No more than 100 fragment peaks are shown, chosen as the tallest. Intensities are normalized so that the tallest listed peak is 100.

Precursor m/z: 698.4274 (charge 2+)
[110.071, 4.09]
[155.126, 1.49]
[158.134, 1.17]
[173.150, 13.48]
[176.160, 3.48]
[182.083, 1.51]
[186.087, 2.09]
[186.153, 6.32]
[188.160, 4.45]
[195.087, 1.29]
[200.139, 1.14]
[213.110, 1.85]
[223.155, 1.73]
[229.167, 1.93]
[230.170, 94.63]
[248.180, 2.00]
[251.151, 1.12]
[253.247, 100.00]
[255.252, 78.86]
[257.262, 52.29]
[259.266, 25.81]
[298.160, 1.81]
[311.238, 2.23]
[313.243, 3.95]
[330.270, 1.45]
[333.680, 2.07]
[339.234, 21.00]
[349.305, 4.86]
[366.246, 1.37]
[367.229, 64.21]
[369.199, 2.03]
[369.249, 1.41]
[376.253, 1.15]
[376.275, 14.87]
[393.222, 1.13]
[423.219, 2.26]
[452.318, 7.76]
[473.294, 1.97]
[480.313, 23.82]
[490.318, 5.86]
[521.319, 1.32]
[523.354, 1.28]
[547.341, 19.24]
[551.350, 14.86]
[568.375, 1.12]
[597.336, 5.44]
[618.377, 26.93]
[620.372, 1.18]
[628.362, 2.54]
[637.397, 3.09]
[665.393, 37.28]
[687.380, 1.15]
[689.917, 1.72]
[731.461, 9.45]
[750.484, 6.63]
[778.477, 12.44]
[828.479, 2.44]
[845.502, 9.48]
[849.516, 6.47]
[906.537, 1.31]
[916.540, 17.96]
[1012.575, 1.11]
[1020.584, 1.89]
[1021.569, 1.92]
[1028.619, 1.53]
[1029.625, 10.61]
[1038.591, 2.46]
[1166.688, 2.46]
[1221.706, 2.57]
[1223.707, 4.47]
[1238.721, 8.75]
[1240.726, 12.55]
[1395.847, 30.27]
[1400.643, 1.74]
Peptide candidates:
#1 (tmt)-HIANIAGNK(tmt) (fair, 65%)
#2 (tmt)-HIANLAGNK(tmt) (speculative, 35%)
I/L variants: identical fragment masses.
Precursor neutral mass: 1394.840 Da
Identified fragments (first sequence):
  376.275 y1+
  490.318 y2+
  547.341 y3+
  618.377 y4+
  731.461 y5+
  845.502 y6+
  916.540 y7+
  1029.625 y8+
  367.229 b1+
  480.313 b2+
  551.350 b3+
  665.393 b4+
  778.477 b5+
  849.516 b6+
  906.537 b7+
  1020.584 b8+
  473.294 y2-NH3+
  828.479 y6-NH3+
  339.234 a1+
  452.318 a2+
  523.354 a3+
  637.397 a4+
  750.484 a5+
  689.917 precursor-NH3++
  1395.847 precursor+
  110.071 immonium H
  230.170 cleaved tag

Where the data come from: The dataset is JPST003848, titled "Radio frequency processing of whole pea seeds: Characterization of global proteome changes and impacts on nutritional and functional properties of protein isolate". The biological source of the sample is Lathyrus oleraceus subsp. oleraceus. Sample details: material: seed protein isolate. The enzyme used for digestion was trypsin. Instrument of acquisition: Q Exactive.